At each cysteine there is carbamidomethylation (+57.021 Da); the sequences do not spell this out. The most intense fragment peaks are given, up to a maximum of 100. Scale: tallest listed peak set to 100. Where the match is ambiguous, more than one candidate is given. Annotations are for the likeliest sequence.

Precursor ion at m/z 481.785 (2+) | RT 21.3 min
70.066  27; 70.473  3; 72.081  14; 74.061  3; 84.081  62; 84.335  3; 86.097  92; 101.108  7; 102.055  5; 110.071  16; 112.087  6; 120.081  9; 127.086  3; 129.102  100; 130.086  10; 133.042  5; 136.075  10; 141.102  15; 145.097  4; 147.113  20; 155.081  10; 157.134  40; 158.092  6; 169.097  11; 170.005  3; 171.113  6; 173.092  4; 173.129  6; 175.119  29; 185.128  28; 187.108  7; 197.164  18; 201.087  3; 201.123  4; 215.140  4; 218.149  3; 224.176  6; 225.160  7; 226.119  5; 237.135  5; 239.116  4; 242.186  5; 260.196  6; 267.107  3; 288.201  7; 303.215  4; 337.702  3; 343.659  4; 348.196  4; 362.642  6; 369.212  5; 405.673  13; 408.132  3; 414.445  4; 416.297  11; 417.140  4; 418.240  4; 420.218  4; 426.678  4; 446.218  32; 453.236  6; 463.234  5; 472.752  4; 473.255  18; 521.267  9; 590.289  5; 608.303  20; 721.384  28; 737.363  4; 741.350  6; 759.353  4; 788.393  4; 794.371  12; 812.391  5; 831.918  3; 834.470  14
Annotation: y1 at 175.119, y4 at 420.218, y5 at 521.267, y6 at 608.303, y7 at 721.384, y8 at 834.470, b2 at 242.186, y1-NH3 at 158.092, y6-H2O at 590.289, b2-H2O at 224.176, b2-NH3 at 225.160, a1 at 101.108, imm. T at 74.061, imm. K-NH3 at 84.081, imm. L/I at 86.097, imm. R-NH3 at 112.087
Suggested sequence: KLLSTGTSR
Certainty: 99%
Close rivals: nothing close
Modifications: none | Formula: C40H75N13O14 | Explained intensity: 34% | Backbone bonds with an ion: 6 of 8 | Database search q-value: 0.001 | Protein: Coronin-2A (Coro2a, Q8C0P5) | Location: 236-244 | Species: Mus musculus | Neutral mass: 961.555 Da

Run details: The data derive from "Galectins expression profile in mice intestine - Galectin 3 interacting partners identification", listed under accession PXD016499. Sample: Mus musculus. The sample: strain: C57BL/6; material: jejunum enterocytes. Enzymatic digestion was performed using trypsin. Fragmentation type: HCD.